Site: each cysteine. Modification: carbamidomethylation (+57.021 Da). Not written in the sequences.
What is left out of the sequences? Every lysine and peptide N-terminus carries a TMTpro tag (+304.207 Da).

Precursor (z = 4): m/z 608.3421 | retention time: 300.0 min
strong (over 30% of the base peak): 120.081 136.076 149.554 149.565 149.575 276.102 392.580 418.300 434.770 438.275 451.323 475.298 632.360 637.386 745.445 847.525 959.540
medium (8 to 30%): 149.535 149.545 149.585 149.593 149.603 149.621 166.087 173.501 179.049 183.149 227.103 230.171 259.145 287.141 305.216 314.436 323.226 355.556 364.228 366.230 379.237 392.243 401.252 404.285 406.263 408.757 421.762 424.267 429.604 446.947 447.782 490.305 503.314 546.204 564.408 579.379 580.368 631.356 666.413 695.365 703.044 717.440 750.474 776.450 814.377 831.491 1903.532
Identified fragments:
- y1 +K, 451.323
- y2 +E, 580.368
- y3 +G, 637.386
- y4 +I, 750.474
- y5 +P, 847.525
- y5(2+), 424.267
- b1 +T, 406.263
- b2 +P, 503.314
- b3 +E, 632.360
- b4 +I, 745.445
- b6 +VD, 959.540
- immonium F, 120.081
- immonium Y, 136.076
- tag ion, 305.216
Assignment: TPEIVDLYSNFPIGEK
How sure: 99%
Also possible: none in contention
Formula: C100[13C]14H178N20[15N]4O33
Theoretical neutral mass: 2429.3339 Da
Error: +2.2 ppm
Intensity explained: 36%
Cleavages seen: 10 of 15
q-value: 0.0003
Source protein: Cyclin-G-associated kinase (Gak, Q99KY4)
Residues: 228-243
Taxon: Mus musculus
Observed mass: 2429.339 Da
Order taken from the database: V5-D6, L7-F11

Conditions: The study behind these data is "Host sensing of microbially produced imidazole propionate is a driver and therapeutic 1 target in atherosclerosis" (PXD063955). The origin of the sample is Mus musculus. The proteins had been digested by trypsin. Instrument: Orbitrap Fusion; fragmentation: HCD.